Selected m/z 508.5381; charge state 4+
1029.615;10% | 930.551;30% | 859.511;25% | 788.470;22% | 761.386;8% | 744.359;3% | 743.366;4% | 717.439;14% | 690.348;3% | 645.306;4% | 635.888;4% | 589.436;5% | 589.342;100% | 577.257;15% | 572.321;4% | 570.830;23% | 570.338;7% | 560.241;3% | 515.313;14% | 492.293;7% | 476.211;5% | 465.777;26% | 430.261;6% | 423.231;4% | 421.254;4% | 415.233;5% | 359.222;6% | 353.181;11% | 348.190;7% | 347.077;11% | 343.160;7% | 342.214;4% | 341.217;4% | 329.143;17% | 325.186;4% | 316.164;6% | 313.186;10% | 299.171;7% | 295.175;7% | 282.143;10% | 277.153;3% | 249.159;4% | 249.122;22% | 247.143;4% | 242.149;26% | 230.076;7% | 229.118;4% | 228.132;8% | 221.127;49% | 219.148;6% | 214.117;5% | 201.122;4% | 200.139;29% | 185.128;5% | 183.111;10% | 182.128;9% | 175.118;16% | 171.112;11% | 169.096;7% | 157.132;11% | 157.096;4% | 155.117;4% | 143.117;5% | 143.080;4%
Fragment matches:
y1 +R 175.12
y3 +FV 421.25
y4 +A 492.29
y5 +P 589.34
y5^2+ 295.18
y6 +K 717.44
y6^2+ 359.22
y7 +A 788.47
y8 +A 859.51
y8^2+ 430.26
y9 +A 930.55
y9^2+ 465.78
y10 +V 1029.62
y10^2+ 515.31
y12^2+ +LQ 635.89
b2 +TF 249.12
b3 +V 348.19
b5 +ND 577.26
b6 +L 690.35
b7 +A 761.39
y5-17 572.32
y11-17^2+ 570.83
b7-18 743.37
b7-17 744.36
a2 221.13
int. AA 143.08
int. VA-28 143.12
int. LA-28 157.13
int. PA 169.10
int. VA 171.11
int. LA 185.13
int. AK 200.14
int. DL-28 201.12
int. VN 214.12
int. FV-28 219.15
int. QV 228.13
int. DL 229.12
int. ND 230.08
int. LQ 242.15
int. FV 247.14
int. QVA 299.17
int. ALQ 313.19
int. PAF 316.16
int. VND 329.14
int. LQV 341.22
int. AAAK 342.21
int. NDL 343.16
int. PAFV 415.23
int. FVND 476.21
Proposed peptides:
  TFVNDLALQVAAAKPAFVR [very strong, 99%]
PTMs: none | Bonds covered: 14 of 18 | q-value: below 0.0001 | From protein: Elongation factor Ts (tsf, A0A0K2GC36) | Neutral mass: 2030.123 Da | Order not fixed by the main ion series: T1-F2, N4-D5, L8-Q9, F17-V18

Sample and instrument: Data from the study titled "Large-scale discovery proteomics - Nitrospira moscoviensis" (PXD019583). Sample from Nitrospira moscoviensis. Experimental condition: run type: fraction series; strain: M-1; genome: NZ_CP011801.1; material: cells; medium: NOB mineral salts medium with nitrite; setting: membrane bioreactor, steady state; extract: soluble protein fraction, high pH reversed-phase fractionated; fraction: high pH fraction 8. Enzyme: trypsin. Spectra from Q Exactive.